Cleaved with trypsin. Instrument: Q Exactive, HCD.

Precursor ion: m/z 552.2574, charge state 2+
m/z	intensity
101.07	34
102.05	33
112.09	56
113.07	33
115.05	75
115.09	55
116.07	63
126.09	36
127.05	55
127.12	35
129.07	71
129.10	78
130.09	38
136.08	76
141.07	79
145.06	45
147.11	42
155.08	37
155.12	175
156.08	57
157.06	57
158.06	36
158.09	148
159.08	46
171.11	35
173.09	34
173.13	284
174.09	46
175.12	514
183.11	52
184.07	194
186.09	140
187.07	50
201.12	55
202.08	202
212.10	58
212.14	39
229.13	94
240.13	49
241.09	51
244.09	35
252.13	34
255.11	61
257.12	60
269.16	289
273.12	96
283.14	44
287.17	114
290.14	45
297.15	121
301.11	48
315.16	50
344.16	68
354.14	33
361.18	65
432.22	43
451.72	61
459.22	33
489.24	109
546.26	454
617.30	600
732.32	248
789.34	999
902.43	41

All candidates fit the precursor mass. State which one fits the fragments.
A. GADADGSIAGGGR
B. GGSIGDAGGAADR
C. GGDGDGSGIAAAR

Choice B, GGSIGDAGGAADR. The b and y ions that match come to 3 for A, 14 for B and 2 for C.

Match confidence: very high, 99%
Assigned peaks: 101.07 is int AG-CO; 112.09 is imm. R-NH3; 115.05 is b2; 127.05 is int GS-H2O; 129.07 is int AG; 145.06 is int GS; 158.09 is y1-NH3; 159.08 is int DA-CO; 171.11 is int IG; 173.13 is int SI-CO; 174.09 is a3; 175.12 is y1; 183.11 is int SI-H2O; 184.07 is b3-H2O; 186.09 is int AGG; 187.07 is int DA; 201.12 is int SI; 202.08 is b3; 244.09 is int GDA; 257.12 is int AGGA; 273.12 is y2-NH3; 287.17 is a4; 290.14 is y2; 297.15 is b4-H2O; 301.11 is int GDAG; 315.16 is b4; 344.16 is y3-NH3; 361.18 is y3; 432.22 is y4; 451.72 is y10++; 489.24 is y5; 546.26 is y6; 617.30 is y7; 732.32 is y8; 789.34 is y9; 902.43 is y10